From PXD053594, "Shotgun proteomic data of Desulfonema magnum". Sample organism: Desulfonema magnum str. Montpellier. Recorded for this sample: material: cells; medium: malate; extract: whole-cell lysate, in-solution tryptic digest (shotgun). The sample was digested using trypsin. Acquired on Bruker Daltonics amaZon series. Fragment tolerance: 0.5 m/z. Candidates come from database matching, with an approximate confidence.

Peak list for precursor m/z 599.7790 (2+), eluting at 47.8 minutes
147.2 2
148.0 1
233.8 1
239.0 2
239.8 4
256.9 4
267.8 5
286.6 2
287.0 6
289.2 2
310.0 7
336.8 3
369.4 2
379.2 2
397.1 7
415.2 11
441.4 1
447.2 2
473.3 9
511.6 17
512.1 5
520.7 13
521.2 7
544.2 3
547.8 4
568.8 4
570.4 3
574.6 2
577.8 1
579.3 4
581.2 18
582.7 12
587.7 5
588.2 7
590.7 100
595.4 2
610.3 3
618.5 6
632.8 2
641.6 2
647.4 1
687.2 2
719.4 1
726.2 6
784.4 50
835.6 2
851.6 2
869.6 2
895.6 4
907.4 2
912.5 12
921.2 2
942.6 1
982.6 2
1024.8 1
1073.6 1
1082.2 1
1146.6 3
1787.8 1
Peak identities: 287.0: b3; 310.0: y2; 397.1: b4-18; 415.2: b4; 473.3: y3; 511.6: y8-18^2+; 512.1: b5; 520.7: y8^2+; 588.2: y4; 590.7: precursor-18^2+; 726.2: b7; 784.4: y6; 912.5: y7
Assignment: GTQQPVDYYK, probability 99%
Modifications: none
Chemical formula: C54H79N13O18
Calculated monoisotopic mass: 1197.5666 Da
Precursor error: -19.3 ppm
Share of listed intensity explained: 64%
Cleavages seen: 7 of 9
Organism: Desulfonema magnum
Precursor neutral mass: 1197.543 Da
Residues whose order the peaks leave open: G1-T2, Y9-K10